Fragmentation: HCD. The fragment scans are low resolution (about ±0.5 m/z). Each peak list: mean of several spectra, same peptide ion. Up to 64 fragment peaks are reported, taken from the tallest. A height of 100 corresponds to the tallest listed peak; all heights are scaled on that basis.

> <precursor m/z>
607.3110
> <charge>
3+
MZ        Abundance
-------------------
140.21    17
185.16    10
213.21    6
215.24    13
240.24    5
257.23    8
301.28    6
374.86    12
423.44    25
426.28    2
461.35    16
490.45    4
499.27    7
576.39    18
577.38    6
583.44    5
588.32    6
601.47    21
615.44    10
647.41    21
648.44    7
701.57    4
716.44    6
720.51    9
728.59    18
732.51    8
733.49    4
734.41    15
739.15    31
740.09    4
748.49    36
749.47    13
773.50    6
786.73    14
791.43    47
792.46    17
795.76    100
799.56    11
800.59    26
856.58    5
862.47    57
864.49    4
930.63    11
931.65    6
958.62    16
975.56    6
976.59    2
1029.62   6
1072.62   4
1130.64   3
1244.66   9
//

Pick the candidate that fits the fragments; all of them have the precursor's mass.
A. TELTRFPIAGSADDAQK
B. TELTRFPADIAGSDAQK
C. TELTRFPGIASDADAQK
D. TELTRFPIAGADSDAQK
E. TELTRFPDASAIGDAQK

TELTRFPIAGSADDAQK, listed as A. Match counts for b and y ions: 19 for A, 11 for B, 13 for C, 16 for D and 11 for E.

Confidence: very high
Peaks accounted for:
213.21 b2-H2O
257.23 y2-H2O
301.28 b5(2+)
374.86 b6(2+)
423.44 b7(2+) or y9-NH3(2+)
461.35 y4
576.39 y5
577.38 y5 iso1
583.44 b5-H2O
647.41 y6
648.44 y6 iso1
716.44 y7-H2O
720.51 a6
734.41 y7
739.15 y14(2+)
748.49 b6
749.47 b6 iso1
786.73 y15-H2O(2+)
791.43 y8
792.46 y8 iso1
795.76 y15(2+)
862.47 y9
930.63 a8
958.62 b8
975.56 y10
976.59 y10 iso1
1029.62 b9
1072.62 y11
1244.66 b12